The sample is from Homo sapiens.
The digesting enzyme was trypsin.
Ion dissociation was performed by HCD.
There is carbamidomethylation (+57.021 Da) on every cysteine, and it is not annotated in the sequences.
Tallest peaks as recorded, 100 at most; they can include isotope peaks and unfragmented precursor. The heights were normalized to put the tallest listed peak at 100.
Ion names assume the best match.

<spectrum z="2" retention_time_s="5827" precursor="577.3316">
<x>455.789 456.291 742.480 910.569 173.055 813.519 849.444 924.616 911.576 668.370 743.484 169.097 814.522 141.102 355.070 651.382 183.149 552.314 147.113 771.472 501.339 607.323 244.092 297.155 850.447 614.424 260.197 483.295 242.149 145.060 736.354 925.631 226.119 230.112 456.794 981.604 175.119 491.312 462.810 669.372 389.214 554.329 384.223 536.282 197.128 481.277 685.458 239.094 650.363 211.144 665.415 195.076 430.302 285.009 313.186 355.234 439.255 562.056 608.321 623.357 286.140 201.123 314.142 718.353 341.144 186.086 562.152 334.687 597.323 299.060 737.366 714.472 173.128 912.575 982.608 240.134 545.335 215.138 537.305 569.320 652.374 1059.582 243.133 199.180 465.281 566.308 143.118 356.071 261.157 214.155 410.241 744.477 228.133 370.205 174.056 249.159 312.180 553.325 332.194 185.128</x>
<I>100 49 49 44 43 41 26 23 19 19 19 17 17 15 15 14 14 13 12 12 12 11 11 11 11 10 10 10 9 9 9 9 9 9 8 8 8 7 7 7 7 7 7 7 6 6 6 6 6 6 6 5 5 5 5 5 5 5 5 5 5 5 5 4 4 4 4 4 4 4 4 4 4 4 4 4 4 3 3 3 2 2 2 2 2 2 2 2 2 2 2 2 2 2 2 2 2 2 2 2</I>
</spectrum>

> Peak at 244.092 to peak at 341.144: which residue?
The distance between the peaks is 97.052, which fits the residue mass of proline (P), 97.053.

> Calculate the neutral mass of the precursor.
(m/z − 1.00728) × 2 = 1152.649 Da.

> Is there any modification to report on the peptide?
Yes, report carbamylation on the N-terminus.

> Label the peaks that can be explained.
internal AP-CO: 141.10
a1: 145.06
y1: 147.11
internal AP: 169.10
b1: 173.06
b1 isotope: 174.06
internal AL: 185.13
internal PAG: 226.12
internal APA: 240.13
internal GAL: 242.15
b2: 244.09
y2: 260.20
internal APAG: 297.16
internal AGAL: 313.19
b3: 341.14
internal LAAV: 355.23
internal PAGAL: 410.24
y4: 430.30
y10 2+: 455.79
y10 2+ isotope: 456.29
y10 2+ 2nd isotope: 456.79
internal PAGALA: 481.28
y11 2+: 491.31
y5: 501.34
y6: 614.42
y7: 685.46
y8: 742.48
y8 isotope: 743.48
y9: 813.52
y9 isotope: 814.52
y10: 910.57
y10 isotope: 911.58
y10 2nd isotope: 912.58
y11: 981.60
y11 isotope: 982.61

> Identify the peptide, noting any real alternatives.
(+43.01)-EAPAGALAAVLK (very strong)

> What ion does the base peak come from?
m/z 455.789 = y10 2+; the last 10 residues (PAGALAAVLK), charge 2+.

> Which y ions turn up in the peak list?
y1, y2, y4, y5, y6, y7, y8, y9, y10 and y11.

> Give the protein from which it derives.
Deoxyhypusine synthase (DHPS, P49366), residues 8 to 19.